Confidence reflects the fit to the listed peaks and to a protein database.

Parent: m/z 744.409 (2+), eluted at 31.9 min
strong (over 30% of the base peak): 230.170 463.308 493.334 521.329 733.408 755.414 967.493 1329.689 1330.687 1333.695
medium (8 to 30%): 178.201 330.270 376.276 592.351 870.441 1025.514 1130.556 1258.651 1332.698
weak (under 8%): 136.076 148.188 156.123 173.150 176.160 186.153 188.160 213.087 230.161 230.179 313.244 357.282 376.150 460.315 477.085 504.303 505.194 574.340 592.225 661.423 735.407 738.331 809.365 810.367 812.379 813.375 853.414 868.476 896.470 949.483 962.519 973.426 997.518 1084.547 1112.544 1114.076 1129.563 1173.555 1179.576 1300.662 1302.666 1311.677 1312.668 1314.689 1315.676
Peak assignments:
y1 +K[TMT6plex] 376.276
y2 +S 463.308
y3 +E 592.351
y4 +Y 755.414
y5 +D 870.441
y6 +P 967.493
y7 +Y 1130.556
b2 +K[TMT6plex]Y 521.329
b4 +PD 733.408
b5 +Y 896.470
b6 +E 1025.514
b7 +S 1112.544
y3-H2O 574.340
y5-NH3 853.414
y6-H2O 949.483
b2-NH3 504.303
a1 330.270
a2 493.334
a5 868.476
a6 997.518
a7 1084.547
prec-H2O++ 735.407
int. PD 213.087
int. YPD 376.150
int. PDYE 505.194
int. PDYES 592.225
imm. Y 136.076
intact tag 230.170
Candidate sequences:
1. K[TMT6plex]YPDYESK[TMT6plex] (70%)
2. [TMT6plex]-KYPDYESK[TMT6plex] (30%)
Same sequence; the site is what is uncertain.
Protein match: Hypoxia up-regulated protein 1 (Hyou1, Q9JKR6); Protein positions: 530-537; Neutral mass: 1486.803 Da

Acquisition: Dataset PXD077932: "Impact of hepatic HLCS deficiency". This one is from Mus musculus. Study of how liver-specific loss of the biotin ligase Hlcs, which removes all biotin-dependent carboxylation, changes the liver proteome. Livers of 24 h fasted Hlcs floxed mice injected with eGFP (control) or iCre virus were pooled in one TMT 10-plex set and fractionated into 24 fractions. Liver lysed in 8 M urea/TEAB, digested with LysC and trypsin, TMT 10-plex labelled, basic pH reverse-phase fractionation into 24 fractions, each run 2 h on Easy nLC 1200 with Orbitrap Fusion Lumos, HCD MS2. Digestion of the proteins employed trypsin. Data were collected with HCD fragmentation on Orbitrap Fusion Lumos.